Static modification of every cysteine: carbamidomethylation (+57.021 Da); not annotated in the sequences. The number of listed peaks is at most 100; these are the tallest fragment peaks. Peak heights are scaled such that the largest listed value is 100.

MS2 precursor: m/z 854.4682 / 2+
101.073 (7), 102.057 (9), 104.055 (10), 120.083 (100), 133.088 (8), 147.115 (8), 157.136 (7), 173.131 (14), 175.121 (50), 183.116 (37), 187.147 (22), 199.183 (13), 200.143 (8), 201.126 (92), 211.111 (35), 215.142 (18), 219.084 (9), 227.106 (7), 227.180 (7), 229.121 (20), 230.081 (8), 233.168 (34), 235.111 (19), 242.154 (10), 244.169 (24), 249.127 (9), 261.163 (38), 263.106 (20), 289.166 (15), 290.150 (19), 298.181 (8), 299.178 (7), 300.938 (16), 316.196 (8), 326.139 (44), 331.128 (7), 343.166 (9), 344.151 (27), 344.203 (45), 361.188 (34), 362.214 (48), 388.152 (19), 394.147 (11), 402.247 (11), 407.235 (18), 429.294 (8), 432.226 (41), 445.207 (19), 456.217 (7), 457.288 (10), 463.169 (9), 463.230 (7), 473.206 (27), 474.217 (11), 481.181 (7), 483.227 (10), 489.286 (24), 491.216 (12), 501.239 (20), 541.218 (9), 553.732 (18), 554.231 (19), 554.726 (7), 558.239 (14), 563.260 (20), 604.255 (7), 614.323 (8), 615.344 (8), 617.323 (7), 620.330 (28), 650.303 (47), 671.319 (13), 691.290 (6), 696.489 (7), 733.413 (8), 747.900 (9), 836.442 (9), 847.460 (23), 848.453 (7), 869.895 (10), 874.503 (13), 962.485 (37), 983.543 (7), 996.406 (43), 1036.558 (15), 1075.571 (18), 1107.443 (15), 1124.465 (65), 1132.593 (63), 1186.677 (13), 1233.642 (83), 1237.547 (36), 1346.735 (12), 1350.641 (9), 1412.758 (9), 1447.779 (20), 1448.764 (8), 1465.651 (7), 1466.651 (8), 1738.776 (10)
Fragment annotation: [(104.055, "Imm-M"), (120.083, "Imm-F"), (175.121, "y1"), (233.168, "a2"), (261.163, "b2"), (289.166, "y2"), (343.166, "internal LDN"), (344.203, "b3-H2O"), (362.214, "b3"), (402.247, "y3"), (457.288, "b4-H2O"), (489.286, "y4"), (617.323, "y11 2+"), (620.330, "y5"), (733.413, "y6"), (847.460, "y7"), (962.485, "y8"), (1075.571, "y9"), (1132.593, "y10"), (1233.642, "y11"), (1346.735, "y12"), (1447.779, "y13")]
Matches: {"LFTITGLDNIMSINR": "firm"}
Monoisotopic mass: 1706.9025 Da; Intensity explained: 35%; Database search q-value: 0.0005; Protein: Anti-sigma factor antagonist (rsbV, A0A1D2K883); Position in protein: 90-104; Protein's organism: Brochothrix thermosphacta; Order taken from the database: L1-F2

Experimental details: The sample: material: bacterial cells; medium: meat simulation medium; time: exponential growth phase. The proteins had been digested by trypsin. Acquired on Q Exactive HF-X with HCD.